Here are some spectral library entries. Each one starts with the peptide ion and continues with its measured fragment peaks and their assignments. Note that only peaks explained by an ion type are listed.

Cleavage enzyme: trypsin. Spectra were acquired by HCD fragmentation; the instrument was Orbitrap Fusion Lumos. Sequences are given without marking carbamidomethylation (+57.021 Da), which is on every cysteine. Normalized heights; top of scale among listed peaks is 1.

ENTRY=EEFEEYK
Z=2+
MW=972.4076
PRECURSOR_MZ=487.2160
MZ|Height|Ion
102.055|0.094|a1
120.082|1.000|imm. F
129.103|0.272|y1-H2O
130.088|0.202|y1-NH3
136.077|0.153|imm. Y
147.114|0.408|y1
231.097|0.296|a2
241.084|0.296|b2-H2O
249.125|0.159|internal-EF-CO
259.092|0.180|b2
277.121|0.403|internal-EF
310.179|0.717|y2
388.154|0.094|b3-H2O
406.166|0.223|b3
421.212|0.458|y3-H2O
439.223|0.265|y3
550.255|0.450|y4-H2O
568.267|0.478|y4
715.336|0.609|y5
Estimated confidence: 0.99

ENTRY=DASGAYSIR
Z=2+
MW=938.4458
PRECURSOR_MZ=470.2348
MZ|Height|Ion
136.077|1.000|imm. Y
159.078|0.414|a2
175.121|0.170|y1
187.073|0.216|b2
375.236|0.125|y3
538.304|0.338|y4
609.344|0.204|y5
666.363|0.408|y6
753.396|0.578|y7
Estimated confidence: 0.99

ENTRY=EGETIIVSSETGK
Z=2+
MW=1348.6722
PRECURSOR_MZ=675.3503
MZ|Height|Ion
129.103|0.066|y1-H2O
147.114|0.076|y1
169.062|0.114|b2-H2O
187.073|0.126|b2
187.146|0.109|internal-TI-CO
204.137|0.091|y2
213.089|0.114|internal-ET-H2O
215.141|0.082|internal-TI
231.099|0.080|internal-ET
288.122|0.064|a3
298.107|0.141|b3-H2O
305.184|0.273|y3
316.117|0.075|b3
399.154|0.416|b4-H2O
416.217|0.059|y4-H2O
417.165|0.062|b4
434.228|0.068|y4
512.239|0.171|b5-H2O
521.260|0.197|y5
530.254|0.055|b5
608.294|0.613|y6
689.357|0.072|y7-H2O
707.364|0.716|y7
802.437|0.072|y8-H2O
820.448|1.000|y8
933.533|0.256|y9
1034.584|0.166|y10
Estimated confidence: 0.99

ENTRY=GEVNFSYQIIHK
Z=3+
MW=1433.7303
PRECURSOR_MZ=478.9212
MZ|Height|Ion
120.082|0.165|imm. F
129.103|0.067|y1-H2O
136.077|0.795|imm. Y
147.114|0.076|y1
159.078|0.118|a2
186.125|0.055|internal-VN-CO
187.073|0.091|b2
214.121|0.056|internal-VN
284.173|0.071|y2
397.260|0.039|y3
510.342|0.044|y4
638.404|0.038|y5
680.367|1.000|y11-H2O^2
801.468|0.055|y6
888.503|0.092|y7
1035.574|0.038|y8
Estimated confidence: 0.99

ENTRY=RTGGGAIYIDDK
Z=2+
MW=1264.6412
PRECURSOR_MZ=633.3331
MZ|Height|Ion
129.103|0.632|y1-H2O
130.087|0.181|y1-NH3
136.076|0.390|imm. Y
147.113|0.637|y1
262.143|0.691|y2
377.171|0.687|y3
500.262|0.361|b6
585.354|0.310|a7
613.345|0.741|b7
748.415|0.236|a8
776.410|0.988|b8
861.498|0.439|a9
889.497|0.324|b9
1004.530|1.000|b10
1119.558|0.673|b11
Estimated confidence: 0.99